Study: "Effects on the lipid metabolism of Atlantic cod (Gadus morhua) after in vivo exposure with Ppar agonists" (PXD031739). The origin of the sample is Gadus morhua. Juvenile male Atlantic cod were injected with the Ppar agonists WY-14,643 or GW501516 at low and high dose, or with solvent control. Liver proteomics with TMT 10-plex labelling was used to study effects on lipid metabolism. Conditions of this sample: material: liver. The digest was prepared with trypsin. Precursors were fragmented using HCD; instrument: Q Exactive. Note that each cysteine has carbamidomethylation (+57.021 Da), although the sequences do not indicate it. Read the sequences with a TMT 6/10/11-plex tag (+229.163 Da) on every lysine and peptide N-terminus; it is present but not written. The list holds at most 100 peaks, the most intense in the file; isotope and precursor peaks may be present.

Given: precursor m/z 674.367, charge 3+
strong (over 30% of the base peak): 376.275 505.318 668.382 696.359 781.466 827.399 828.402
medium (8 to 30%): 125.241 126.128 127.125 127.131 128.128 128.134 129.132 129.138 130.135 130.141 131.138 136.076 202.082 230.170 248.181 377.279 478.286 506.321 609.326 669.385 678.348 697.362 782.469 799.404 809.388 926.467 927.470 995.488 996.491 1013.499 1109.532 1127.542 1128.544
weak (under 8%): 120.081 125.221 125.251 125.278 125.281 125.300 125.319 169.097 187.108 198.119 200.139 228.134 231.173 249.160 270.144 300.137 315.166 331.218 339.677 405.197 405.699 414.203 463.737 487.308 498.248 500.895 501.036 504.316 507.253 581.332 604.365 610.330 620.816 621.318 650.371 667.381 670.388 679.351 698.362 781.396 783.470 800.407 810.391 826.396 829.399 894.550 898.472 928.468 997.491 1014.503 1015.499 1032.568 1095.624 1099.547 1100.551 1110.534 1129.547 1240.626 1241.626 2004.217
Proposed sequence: TFMSMVSNLLYEK
Posterior probability: 0.99
Modified residues: only the fixed ones
Molecular formula: C86[13C]8H151N17[15N]2O25S2
Intensity explained: 90%
Cleavages seen: 12 of 12
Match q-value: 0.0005
Species: Gadus morhua
Neutral mass: 2020.079 Da
Peak identities: [(120.081, "imm. F"), (126.128, "tag reporter"), (127.125, "tag reporter"), (127.131, "tag reporter"), (128.128, "tag reporter"), (128.134, "tag reporter"), (129.132, "tag reporter"), (129.138, "tag reporter"), (130.135, "tag reporter"), (130.141, "tag reporter"), (131.138, "tag reporter"), (136.076, "imm. Y"), (169.097, "VS-18 internal"), (187.108, "VS internal"), (200.139, "NL-28 internal"), (202.082, "SN internal"), (228.134, "NL internal"), (230.170, "cleaved tag"), (231.173, "cleaved tag M+1"), (315.166, "SNL internal"), (331.218, "b1"), (376.275, "y1"), (377.279, "y1 M+1"), (478.286, "b2"), (487.308, "y2-18"), (505.318, "y2"), (506.321, "y2 M+1"), (581.332, "a3"), (609.326, "b3"), (610.330, "b3 M+1"), (650.371, "y3-18"), (668.382, "y3"), (669.385, "y3 M+1"), (670.388, "y3 M+2"), (678.348, "b4-18"), (679.351, "b4-18 M+1"), (696.359, "b4"), (697.362, "b4 M+1"), (698.362, "b4 M+2"), (781.466, "y4"), (782.469, "y4 M+1"), (783.470, "y4 M+2"), (799.404, "a5"), (800.407, "a5 M+1"), (809.388, "b5-18"), (810.391, "b5-18 M+1"), (827.399, "b5"), (828.402, "b5 M+1"), (829.399, "b5 M+2"), (894.550, "y5"), (898.472, "a6"), (926.467, "b6"), (927.470, "b6 M+1"), (928.468, "b6 M+2"), (995.488, "b7-18"), (996.491, "b7-18 M+1"), (997.491, "b7-18 M+2"), (1013.499, "b7"), (1014.503, "b7 M+1"), (1015.499, "b7 M+2"), (1095.624, "y7"), (1099.547, "a8"), (1100.551, "a8 M+1"), (1109.532, "b8-18"), (1110.534, "b8-18 M+1"), (1127.542, "b8"), (1128.544, "b8 M+1"), (1129.547, "b8 M+2"), (1240.626, "b9"), (1241.626, "b9 M+1")]